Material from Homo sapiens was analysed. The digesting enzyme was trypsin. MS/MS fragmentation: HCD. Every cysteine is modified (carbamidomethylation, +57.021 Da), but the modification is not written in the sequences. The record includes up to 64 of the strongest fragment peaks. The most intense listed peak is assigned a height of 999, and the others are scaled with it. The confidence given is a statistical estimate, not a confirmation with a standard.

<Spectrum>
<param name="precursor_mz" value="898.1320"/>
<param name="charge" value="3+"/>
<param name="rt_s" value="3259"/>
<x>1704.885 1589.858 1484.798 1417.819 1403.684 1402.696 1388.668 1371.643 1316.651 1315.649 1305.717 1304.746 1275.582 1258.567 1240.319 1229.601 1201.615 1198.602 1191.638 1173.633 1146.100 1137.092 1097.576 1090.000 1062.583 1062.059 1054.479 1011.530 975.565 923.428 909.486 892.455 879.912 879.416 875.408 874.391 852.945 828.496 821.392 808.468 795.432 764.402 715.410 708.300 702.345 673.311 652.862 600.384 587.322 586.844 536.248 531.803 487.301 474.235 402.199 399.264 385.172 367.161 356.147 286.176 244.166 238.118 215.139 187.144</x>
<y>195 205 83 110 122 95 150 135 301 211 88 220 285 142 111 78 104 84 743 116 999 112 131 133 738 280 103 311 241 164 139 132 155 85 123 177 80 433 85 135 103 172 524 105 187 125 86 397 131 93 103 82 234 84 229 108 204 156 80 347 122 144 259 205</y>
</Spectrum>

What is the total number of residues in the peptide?
24 residues long.

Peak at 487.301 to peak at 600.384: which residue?
The gap equals 113.083 and corresponds to leucine or isoleucine (L/I), which has a residue mass of 113.084.

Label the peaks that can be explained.
244.166 (y2), 487.301 (y4), 600.384 (y5), 715.410 (y6), 828.496 (y7), 975.565 (y8), 531.803 (y9++), 1191.638 (y10), 652.862 (y11++), 1417.819 (y12), 1589.858 (y14), 795.432 (y14++), 1704.885 (y15), 852.945 (y15++), 909.486 (y16++), 1011.530 (y18++), 1062.059 (y19++), 1097.576 (y20++), 1146.100 (y21++), 764.402 (y21+++), 402.199 (b3), 1275.582 (b12), 1388.668 (b13), 1173.633 (y10-H2O), 587.322 (y10-H2O++), 1137.092 (y21-H2O++), 1201.615 (y22-H2O++), 385.172 (b3-NH3), 1258.567 (b12-NH3), 1371.643 (b13-NH3), 892.455 (prec-NH3+++), 474.235 (int(PATGF))

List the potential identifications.
(carb)-KTEPATGFIDGDLIESFLDISRPK, 0.99